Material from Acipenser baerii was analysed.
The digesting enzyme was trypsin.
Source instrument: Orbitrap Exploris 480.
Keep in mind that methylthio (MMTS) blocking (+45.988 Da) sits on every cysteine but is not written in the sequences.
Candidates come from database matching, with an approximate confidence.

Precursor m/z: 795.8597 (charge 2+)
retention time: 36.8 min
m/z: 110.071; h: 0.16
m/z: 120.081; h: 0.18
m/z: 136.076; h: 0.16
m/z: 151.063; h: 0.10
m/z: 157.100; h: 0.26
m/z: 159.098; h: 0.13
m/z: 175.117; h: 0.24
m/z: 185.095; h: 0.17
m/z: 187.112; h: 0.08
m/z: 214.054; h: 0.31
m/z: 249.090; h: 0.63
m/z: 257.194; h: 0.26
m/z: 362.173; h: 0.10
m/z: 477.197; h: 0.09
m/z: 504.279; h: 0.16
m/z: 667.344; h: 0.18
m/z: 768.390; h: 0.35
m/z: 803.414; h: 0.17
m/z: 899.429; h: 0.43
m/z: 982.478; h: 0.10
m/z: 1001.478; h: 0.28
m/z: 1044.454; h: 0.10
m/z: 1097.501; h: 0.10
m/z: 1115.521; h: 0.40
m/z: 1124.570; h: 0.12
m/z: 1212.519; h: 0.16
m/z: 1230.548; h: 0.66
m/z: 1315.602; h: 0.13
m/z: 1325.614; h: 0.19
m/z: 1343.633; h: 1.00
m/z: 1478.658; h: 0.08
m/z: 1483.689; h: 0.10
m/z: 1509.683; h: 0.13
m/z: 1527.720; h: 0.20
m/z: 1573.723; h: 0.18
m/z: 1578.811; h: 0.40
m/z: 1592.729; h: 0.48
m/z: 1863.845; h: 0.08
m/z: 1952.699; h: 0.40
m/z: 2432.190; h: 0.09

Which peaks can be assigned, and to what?
175.117 [y1 +R]; 504.279 [y4 +TLD]; 667.344 [y5 +Y]; 768.390 [y6 +T]; 899.429 [y7 +M]; 249.090 [b2 +TM(ox)]; 362.173 [b3 +L]; 477.197 [b4 +D]; 982.478 [y8-H2O]; 1097.501 [y9-NH3]; 1212.519 [y10-NH3]; 1325.614 [y11-NH3]; 136.076 [immonium Y]

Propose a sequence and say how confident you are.
TM(ox)LDNTMTYTLDR (confidence 99%)

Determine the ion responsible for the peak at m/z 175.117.
m/z 175.117 is identified as y1, representing the last residue (R), charge 1+.